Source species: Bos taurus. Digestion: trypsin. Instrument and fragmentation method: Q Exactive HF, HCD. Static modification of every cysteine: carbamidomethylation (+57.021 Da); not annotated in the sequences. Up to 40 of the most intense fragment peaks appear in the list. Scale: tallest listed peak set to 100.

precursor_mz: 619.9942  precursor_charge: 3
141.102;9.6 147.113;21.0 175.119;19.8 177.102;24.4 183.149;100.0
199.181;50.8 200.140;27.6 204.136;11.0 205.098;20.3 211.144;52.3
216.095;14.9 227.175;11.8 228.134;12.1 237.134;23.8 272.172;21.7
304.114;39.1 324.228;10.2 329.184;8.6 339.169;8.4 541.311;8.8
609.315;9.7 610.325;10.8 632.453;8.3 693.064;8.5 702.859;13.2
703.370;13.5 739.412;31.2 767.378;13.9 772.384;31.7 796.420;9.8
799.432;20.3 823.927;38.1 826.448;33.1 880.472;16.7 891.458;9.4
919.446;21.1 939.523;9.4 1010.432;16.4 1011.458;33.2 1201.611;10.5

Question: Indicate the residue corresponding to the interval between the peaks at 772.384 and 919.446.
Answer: The spacing comes out at 147.062. That corresponds to phenylalanine (F), residue mass 147.068.

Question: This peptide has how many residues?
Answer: It has 16 residues.

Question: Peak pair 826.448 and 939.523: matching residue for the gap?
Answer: gap=113.075; residue=leucine or isoleucine (L/I); residue mass=113.084

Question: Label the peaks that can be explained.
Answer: 147.113 y1; 541.311 y5; 739.412 y7; 826.448 y8; 939.523 y9; 237.134 b2; 609.315 b5; 772.384 b6; 919.446 b7; 891.458 a7

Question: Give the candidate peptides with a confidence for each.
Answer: VHVCLYFISPTGHSLK
Assignment confidence: high, 99%
Runners-up: nothing close

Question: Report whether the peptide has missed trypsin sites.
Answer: The peptide contains none.